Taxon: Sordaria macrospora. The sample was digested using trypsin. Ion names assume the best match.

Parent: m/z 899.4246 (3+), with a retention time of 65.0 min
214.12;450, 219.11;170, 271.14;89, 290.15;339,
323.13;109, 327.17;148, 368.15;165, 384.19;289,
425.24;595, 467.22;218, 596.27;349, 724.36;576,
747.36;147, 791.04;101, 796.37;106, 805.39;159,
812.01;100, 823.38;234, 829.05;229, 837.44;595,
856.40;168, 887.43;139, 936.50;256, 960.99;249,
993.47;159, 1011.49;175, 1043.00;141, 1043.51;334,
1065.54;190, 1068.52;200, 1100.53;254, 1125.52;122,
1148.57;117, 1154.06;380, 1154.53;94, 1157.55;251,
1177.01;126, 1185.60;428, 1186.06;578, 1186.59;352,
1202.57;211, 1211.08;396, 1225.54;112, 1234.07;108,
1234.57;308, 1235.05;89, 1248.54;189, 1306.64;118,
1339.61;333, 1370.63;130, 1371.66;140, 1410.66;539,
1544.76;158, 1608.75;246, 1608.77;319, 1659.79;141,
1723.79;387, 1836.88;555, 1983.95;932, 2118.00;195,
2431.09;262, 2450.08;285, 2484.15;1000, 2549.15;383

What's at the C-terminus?
Arginine (R)

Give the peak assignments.
271.14 internal VNG, 327.17 b3, 384.19 b4, 467.22 y3, 596.27 y4, 724.36 y5, 796.37 y13-NH3++, 837.44 y6, 936.50 y7, 1043.00 y17++, 1065.54 y8, 1225.54 b11, 1234.07 y21-NH3++, 1234.57 y21-NH3++ iso1, 1544.76 y13-CH4SO, 1608.77 y13, 1659.79 y14-CH4SO, 1723.79 y14, 1836.88 y15, 1983.95 y16, 2484.15 y21

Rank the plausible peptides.
(+42.01)-AVNGNNTFLDHTSAM(+15.99)EVLKEYER
Conf.: high

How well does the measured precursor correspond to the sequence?
The m/z should be 899.4255 in theory, so the error is -1.0 ppm.